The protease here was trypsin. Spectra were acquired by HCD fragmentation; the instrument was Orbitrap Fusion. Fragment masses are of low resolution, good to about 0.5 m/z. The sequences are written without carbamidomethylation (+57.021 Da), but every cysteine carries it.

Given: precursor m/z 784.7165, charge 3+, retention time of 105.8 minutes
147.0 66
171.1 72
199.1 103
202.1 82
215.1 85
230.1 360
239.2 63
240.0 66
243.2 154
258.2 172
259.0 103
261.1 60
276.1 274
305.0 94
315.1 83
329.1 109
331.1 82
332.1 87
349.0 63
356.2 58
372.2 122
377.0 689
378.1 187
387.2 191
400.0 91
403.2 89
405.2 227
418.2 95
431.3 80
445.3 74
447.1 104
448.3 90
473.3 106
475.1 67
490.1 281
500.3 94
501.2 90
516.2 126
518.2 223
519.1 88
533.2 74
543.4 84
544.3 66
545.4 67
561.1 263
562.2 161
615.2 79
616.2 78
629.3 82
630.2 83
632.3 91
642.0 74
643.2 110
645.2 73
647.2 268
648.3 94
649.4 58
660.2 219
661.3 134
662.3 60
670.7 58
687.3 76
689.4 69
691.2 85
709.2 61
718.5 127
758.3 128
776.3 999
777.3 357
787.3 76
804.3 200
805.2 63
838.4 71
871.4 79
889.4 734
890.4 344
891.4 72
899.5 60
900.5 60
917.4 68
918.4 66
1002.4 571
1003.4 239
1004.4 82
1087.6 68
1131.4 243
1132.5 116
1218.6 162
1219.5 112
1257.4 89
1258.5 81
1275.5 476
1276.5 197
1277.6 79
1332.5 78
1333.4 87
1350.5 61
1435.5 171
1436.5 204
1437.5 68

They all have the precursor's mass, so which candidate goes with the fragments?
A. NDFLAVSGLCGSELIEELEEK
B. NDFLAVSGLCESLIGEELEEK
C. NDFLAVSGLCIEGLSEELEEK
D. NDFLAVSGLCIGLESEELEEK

A, namely NDFLAVSGLCGSELIEELEEK.

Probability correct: 99%
Peak annotations:
- y1, 147.0
- b2, 230.1
- y2, 276.1
- a3, 349.0
- b3, 377.0
- b3 M+1, 378.1
- y3, 405.2
- y7^2, 445.3
- b4, 490.1
- y4, 518.2
- y4 M+1, 519.1
- a5, 533.2
- b5, 561.1
- y5-H2O or y11-H2O^2, 629.3
- y5-NH3, 630.2
- a6, 632.3
- y5, 647.2
- y5 M+1, 648.3
- b6, 660.2
- y12-H2O^2, 709.2
- y12^2, 718.5
- y6, 776.3
- y6 M+1, 777.3
- b8-NH3, 787.3
- b8, 804.3
- b8 M+1, 805.2
- y7-H2O, 871.4
- y7, 889.4
- y7 M+1, 890.4
- b9-H2O, 899.5
- b9, 917.4
- y8, 1002.4
- y8 M+1, 1003.4
- y9, 1131.4
- y9 M+1, 1132.5
- y10, 1218.6
- y10 M+1, 1219.5
- y11, 1275.5
- y11 M+1, 1276.5
- b13-H2O, 1332.5
- b13, 1350.5
- y12, 1435.5